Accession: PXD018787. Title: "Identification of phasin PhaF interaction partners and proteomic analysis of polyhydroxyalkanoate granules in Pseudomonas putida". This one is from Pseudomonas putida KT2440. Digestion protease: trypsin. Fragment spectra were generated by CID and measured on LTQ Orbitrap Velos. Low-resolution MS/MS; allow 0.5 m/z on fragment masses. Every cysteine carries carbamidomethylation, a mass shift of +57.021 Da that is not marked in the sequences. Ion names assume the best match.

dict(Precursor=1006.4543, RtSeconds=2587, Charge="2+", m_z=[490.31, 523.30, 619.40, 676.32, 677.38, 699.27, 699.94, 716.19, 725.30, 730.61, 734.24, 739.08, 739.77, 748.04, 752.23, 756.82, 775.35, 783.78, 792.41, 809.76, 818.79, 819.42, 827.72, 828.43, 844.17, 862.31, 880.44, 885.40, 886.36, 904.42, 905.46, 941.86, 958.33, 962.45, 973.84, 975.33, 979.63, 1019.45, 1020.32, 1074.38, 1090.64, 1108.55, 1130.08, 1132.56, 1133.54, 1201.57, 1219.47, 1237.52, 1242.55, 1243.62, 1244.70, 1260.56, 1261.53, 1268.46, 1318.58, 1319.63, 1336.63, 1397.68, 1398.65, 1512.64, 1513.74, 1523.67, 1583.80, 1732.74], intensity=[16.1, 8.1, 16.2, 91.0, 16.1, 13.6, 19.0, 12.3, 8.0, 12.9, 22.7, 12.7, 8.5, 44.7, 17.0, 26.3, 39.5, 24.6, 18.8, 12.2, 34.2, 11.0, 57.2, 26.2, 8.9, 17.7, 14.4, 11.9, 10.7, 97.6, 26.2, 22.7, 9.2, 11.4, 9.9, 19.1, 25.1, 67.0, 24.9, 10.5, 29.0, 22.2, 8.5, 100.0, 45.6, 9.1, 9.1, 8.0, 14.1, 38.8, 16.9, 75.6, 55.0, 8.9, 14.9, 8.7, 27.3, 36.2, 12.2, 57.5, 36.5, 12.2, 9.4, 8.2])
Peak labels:
490.31 → y4
676.32 → y6
775.35 → y7
904.42 → y8
1019.45 → y9
1132.56 → y10
1260.56 → y11
1397.68 → y12
699.27 → y12^2
1512.64 → y13
756.82 → y13^2
1583.80 → y14
792.41 → y14^2
827.72 → y15^2
885.40 → y16^2
941.86 → y17^2
752.23 → b7
880.44 → b8
1108.55 → b10
1237.52 → b11
1336.63 → b12
1242.55 → y11-H2O
1243.62 → y11-NH3
734.24 → b7-H2O
862.31 → b8-H2O
1219.47 → b11-H2O
1318.58 → b12-H2O
1732.74 → b16-H2O
619.40 → y5 or b11^2
677.38 → y6 iso1
905.46 → y8 iso1
1020.32 → y9 iso1
1133.54 → y10 iso1
1244.70 → y11-NH3 iso1
1261.53 → y11 iso1
1319.63 → b12-H2O iso1
1398.65 → y12 iso1
1513.74 → y13 iso1
Candidate: ELDAAN[Deamidated]HQLDEVGEEVSR, probability 0.95
Mods: deamidation on N6; Theoretical neutral mass: 2010.9130 Da; Precursor mass error: -9.4 ppm; Backbone bonds with an ion: 13 of 17; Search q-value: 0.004; Protein: Poly granule-associated protein (PP_5008, Q88D20); Position in protein: 66-83; Residues whose order the peaks leave open: G13-E14, E15-R18